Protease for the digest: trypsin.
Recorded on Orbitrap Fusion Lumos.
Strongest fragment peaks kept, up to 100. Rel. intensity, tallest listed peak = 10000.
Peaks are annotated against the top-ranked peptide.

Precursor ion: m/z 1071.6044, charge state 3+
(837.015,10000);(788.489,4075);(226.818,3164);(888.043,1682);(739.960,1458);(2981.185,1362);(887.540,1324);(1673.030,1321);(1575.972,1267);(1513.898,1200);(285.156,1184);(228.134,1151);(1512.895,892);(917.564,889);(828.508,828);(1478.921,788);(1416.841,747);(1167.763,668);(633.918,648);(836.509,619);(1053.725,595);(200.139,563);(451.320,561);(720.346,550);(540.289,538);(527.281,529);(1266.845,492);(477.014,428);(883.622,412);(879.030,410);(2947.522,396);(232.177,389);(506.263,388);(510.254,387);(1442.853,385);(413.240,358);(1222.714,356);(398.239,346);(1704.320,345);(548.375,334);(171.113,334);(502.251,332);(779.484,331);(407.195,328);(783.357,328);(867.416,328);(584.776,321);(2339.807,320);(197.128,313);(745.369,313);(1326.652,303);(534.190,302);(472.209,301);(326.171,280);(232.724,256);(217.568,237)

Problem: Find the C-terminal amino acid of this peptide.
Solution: Lysine, K.

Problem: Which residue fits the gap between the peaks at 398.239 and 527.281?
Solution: A gap of 129.042 fits glutamate (E), residue mass 129.043.

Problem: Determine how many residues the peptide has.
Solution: A total of 24 residues.

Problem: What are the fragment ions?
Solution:
ion	m/z
y1	451.320
y2	883.622
y4	1053.725
y5	1167.763
y6	1266.845
y6^2	633.918
y8	1478.921
y8^2	739.960
y9	1575.972
y9^2	788.489
y10	1673.030
y10^2	837.015
y11^2	887.540
b2	228.134
b3	285.156
b4	398.239
b5	527.281
b12	1326.652
y9-18^2	779.484
y10-17^2	828.508
y11-17^2	879.030
b5-17	510.254
a2	200.139
int LG	171.113
int PPPD	407.195
int LGIE	413.240
int PPPDV	506.263
y11^2 isotope	888.043

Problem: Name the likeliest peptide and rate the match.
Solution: NLGIELTDDQLNITPPPDVNGLK[TMTpro]K[TMTpro] 99%